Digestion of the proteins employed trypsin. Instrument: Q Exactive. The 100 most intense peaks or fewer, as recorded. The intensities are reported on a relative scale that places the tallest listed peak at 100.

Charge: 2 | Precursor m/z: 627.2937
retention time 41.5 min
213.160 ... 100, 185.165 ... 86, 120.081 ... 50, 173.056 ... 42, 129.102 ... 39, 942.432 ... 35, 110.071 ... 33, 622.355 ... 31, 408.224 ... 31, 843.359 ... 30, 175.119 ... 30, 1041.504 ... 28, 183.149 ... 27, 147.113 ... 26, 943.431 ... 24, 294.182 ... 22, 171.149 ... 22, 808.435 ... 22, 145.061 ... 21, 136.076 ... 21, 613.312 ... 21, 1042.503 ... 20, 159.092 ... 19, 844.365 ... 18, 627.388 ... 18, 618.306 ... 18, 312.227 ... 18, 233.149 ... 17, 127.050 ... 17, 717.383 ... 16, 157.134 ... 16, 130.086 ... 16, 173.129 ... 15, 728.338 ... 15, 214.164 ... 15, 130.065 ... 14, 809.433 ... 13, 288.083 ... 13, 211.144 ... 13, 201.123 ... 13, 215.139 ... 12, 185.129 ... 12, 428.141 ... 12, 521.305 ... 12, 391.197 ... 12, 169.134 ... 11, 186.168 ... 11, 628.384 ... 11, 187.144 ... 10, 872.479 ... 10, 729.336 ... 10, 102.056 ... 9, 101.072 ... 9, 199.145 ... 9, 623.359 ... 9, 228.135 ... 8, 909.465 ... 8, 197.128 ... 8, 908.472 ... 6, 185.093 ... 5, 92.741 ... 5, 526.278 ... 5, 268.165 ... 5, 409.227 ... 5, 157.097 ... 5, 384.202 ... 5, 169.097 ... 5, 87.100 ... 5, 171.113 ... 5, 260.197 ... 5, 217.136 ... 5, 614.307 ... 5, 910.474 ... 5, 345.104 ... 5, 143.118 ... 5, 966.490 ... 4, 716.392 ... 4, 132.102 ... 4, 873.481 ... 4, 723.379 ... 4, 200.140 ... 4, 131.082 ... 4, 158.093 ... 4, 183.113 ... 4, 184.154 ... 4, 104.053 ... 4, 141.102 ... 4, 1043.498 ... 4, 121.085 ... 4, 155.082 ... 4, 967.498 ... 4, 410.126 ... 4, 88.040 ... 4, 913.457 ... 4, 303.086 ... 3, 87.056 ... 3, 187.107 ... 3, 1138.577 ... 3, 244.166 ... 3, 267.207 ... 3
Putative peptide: N(+0.98)GDGTWTLNFK (99%)
PTMs: deamidation on N1
Molecular formula: C56H80N14O19
Monoisotopic mass: 1252.5724 Da
Intensity explained: 29%
Bond coverage: 9 of 10
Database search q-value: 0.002
What each peak is: immonium F at 120.081; b2 at 173.056; y1-H2O at 129.102; y5 at 622.355; y3 at 408.224; y1 at 147.113; y2 at 294.182; y6 at 808.435; a2 at 145.061; immonium W at 159.092; y1-NH3 at 130.086; y6 13C at 809.433; b3 at 288.083; b5-H2O at 428.141; y4 at 521.305; y3-NH3 at 391.197; y5 13C at 623.359; y3 13C at 409.227; b4 at 345.104; immonium F 13C at 121.085; a1 at 88.040; immonium N at 87.056